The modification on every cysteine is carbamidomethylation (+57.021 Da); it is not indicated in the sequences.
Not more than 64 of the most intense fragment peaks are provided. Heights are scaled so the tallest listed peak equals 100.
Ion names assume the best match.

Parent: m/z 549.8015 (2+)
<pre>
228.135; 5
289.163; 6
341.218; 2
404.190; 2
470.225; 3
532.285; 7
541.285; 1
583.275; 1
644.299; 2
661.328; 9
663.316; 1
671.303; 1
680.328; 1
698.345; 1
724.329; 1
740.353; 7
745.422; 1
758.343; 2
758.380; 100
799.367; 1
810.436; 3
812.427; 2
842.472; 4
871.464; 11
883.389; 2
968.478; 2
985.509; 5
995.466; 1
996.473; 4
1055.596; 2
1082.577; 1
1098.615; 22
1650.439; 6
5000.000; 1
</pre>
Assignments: 289.163 [y2+ +NR], 404.190 [y3+ +D], 532.285 [y4+ +K], 661.328 [y5+ +E], 758.380 [y6+ +P], 871.464 [y7+ +I], 985.509 [y8+ +N], 228.135 [b2+ +LN], 341.218 [b3+ +I], 810.436 [b7+], 644.299 [y5-NH3+], 968.478 [y8-NH3+], 541.285 [p-NH3++], 470.225 [internal PEKD]
Best candidate: LNIPEKDNR
Match probability: 0.99
PTMs: none
Elemental formula: C46H79N15O16
Intensity explained: 71%

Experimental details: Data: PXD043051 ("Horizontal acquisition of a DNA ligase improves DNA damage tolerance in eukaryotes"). Species: Adineta vaga. Experimental condition: material: whole animal soluble protein extract. The peptides result from digestion with trypsin. The spectra were recorded on timsTOF Pro.